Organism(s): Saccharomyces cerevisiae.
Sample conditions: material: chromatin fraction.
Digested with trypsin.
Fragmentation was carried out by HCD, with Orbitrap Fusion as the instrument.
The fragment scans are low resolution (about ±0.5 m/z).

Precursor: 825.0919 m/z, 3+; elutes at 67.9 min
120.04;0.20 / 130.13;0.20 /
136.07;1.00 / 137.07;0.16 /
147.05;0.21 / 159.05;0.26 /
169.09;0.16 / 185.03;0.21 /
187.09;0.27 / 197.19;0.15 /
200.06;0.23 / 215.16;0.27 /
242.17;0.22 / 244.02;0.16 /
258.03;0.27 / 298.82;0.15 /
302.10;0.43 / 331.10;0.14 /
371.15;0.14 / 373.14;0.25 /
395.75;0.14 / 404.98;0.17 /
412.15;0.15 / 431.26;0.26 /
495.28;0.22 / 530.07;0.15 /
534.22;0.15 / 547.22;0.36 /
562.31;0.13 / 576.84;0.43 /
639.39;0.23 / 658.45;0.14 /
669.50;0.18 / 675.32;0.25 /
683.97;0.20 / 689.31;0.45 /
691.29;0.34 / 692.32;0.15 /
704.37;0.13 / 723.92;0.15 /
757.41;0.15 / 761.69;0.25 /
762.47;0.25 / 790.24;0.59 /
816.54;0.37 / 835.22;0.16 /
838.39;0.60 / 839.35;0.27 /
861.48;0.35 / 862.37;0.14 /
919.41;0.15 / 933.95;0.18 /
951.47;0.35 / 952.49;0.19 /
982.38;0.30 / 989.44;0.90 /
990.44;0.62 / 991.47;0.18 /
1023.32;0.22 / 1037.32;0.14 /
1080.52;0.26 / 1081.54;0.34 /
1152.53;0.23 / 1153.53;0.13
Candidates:
  REYLEVAQYLQEIYQTDAIK - 0.99
Molecular formula: C112H173N27O36 | Calculated monoisotopic mass: 2472.2537 Da | Precursor mass error: +0.1 ppm | Protein match: 26S proteasome regulatory subunit RPN5 (RPN5, Q12250) | Location: 232-251 | Species: Saccharomyces cerevisiae | Observed mass: 2472.254 Da | Residues the ladder does not order: R1-L4, L10-Q11, T16-D17, A18-I19
Annotation:
- Imm-Y, 136.07
- y1, 147.05
- y2-H2O, 242.17
- a2, 258.03
- y3, 331.10
- b6++, 395.75
- b7++ or b3-H2O, 431.26
- b8++, 495.28
- a4, 534.22
- y5, 547.22
- b4, 562.31
- b9++, 576.84
- y6, 675.32
- b5, 691.29
- b5 isotope, 692.32
- b6, 790.24
- y7, 838.39
- y7 isotope, 839.35
- b7, 861.48
- b7 isotope, 862.37
- y8, 951.47
- y8 isotope, 952.49
- b8, 989.44
- b8 isotope, 990.44
- y9, 1080.52
- b9, 1152.53
- b9 isotope, 1153.53